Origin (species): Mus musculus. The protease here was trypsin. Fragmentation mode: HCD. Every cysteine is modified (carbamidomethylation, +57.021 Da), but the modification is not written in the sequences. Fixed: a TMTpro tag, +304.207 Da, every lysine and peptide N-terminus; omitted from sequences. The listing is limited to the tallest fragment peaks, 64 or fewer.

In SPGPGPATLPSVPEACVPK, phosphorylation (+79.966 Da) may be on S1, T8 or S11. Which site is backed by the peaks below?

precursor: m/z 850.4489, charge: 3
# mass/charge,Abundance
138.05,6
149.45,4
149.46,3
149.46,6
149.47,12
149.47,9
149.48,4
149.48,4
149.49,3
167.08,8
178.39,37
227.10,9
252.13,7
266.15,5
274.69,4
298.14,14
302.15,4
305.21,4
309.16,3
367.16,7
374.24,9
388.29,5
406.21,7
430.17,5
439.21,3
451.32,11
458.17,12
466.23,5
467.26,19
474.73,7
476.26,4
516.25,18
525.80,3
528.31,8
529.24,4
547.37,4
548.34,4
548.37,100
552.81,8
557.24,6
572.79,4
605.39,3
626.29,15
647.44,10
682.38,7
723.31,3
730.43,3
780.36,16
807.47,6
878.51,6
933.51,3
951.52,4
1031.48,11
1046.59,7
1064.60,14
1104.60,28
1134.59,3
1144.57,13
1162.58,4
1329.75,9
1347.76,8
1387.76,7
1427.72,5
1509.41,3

The ion evidence from b3 at 626.29 and b5 at 780.36 matches a modified S1 and not a modification on T8. Take b3 at 626.29, b5 at 780.36 and y10 at 1387.76: this evidence fits S1 and not S11. S1 is the modified position, so the peptide reads S(+79.97)PGPGPATLPSVPEACVPK.

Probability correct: 99%
Peaks accounted for: 451.32 [y1] | 548.37 [y2] | 274.69 [y2²⁺] | 647.44 [y3] | 807.47 [y4] | 878.51 [y5] | 1104.60 [y7] | 552.81 [y7²⁺] | 1387.76 [y10] | 626.29 [b3] | 780.36 [b5] | 1162.58 [b9] | 528.31 [b3-H3PO4] | 682.38 [b5-H3PO4] | 951.52 [b8-H3PO4] | 1031.48 [b8-H2O] | 1064.60 [b9-H3PO4] | 1144.57 [b9-H2O] | 1347.76 [b12-H3PO4] | 1427.72 [b12-H2O] | 1134.59 [a9] | 227.10 [PE internal] | 252.13 [PGP internal] | 298.14 [PEA internal] | 309.16 [PGPG internal] | 406.21 [PGPGP internal] | 458.17 [PEAC internal] | 557.24 [PEACV internal] | 305.21 [tag ion]